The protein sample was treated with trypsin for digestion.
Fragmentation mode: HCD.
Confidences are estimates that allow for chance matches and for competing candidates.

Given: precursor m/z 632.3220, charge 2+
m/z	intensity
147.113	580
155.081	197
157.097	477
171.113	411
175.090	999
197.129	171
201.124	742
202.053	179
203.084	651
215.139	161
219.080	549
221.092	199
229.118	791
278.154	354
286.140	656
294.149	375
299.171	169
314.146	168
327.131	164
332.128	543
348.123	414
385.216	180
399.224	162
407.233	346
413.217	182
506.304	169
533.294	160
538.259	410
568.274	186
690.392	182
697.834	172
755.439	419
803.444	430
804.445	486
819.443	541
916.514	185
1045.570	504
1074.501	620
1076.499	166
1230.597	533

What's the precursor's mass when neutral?
1262.629 Da, obtained as 2 × (m/z − 1.00728).

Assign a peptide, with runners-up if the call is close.
AM(+15.99)EINAQVIMK
Posterior probability: 0.85

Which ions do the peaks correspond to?
y1	147.113
b2-64	155.081
b2	219.080
y2	278.154
int. INA	299.171
int. NAQ	314.146
b3	348.123
int. NAQV	413.217
y7	803.444
y9	1045.570